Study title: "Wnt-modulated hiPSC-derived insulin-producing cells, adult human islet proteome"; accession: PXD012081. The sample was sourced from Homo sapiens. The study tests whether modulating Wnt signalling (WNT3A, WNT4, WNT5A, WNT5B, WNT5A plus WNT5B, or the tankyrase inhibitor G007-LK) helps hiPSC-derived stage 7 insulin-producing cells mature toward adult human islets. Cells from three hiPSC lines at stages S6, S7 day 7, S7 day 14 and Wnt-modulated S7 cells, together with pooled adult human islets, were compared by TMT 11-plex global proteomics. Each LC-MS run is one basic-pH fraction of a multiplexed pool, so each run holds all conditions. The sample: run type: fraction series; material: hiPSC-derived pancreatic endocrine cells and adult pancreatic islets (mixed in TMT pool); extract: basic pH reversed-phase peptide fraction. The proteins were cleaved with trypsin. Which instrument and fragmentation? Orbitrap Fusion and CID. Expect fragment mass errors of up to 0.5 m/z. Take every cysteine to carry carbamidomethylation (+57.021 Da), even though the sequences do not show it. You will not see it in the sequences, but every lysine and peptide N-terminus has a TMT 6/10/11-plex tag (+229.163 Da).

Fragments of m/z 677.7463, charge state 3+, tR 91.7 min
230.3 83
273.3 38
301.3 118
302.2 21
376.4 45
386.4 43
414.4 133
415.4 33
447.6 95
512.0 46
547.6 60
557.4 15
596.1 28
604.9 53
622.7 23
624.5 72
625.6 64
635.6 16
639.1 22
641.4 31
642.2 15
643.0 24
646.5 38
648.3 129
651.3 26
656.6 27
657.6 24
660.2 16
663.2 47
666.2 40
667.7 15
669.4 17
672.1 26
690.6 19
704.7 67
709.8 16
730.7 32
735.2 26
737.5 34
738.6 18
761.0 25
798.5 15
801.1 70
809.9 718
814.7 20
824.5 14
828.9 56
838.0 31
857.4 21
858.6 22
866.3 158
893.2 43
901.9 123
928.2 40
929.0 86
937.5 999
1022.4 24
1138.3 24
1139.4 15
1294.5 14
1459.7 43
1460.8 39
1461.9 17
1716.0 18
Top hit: ALPLLSNAECKK (prob. 0.99)
Precursor mass error: +0.2 ppm; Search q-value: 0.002; Stretches of unproven order: S6-N7, C10-K11
Peak identities:
y10 2+ 809.9
y11 2+ 866.3
b2 414.4
y7 2+ 648.3
b1 301.3
y3 2+ 447.6
b4 624.5
y8 2+ 704.7
y5 2+ 547.6
b11 2+ 828.9
y4 2+ 512.0
y1 376.4
a2 386.4
a1 273.3
b5 737.5
b2 isotope 415.4
y9 2+ 761.0
b5 isotope 738.6